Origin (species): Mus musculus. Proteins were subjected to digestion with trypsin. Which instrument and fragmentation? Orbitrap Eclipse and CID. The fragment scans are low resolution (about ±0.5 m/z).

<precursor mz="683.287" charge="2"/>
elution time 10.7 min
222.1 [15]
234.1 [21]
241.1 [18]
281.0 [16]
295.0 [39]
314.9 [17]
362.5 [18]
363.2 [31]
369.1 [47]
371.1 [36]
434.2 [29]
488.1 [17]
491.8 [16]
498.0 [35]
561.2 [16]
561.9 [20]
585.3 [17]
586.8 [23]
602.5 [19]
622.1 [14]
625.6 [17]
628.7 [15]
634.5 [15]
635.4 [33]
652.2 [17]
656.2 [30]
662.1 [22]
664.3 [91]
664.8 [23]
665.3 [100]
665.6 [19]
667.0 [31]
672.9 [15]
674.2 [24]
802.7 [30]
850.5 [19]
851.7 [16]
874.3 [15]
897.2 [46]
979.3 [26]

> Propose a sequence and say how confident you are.
- EEQEGETEAESK	0.99

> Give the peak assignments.
y2 (234.1); b2-H2O (241.1); y3 (363.2); b3-H2O (369.1); y4 (434.2); a4 (488.1); y6 (664.3); y8 (850.5); y9 (979.3)

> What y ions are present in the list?
y2, y3, y4, y6, y8 and y9.

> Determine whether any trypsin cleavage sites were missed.
Missed sites: 0.

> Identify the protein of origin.
Sodium/potassium/calcium exchanger 1 (Slc24a1, Q91WD8), residues 825 to 836.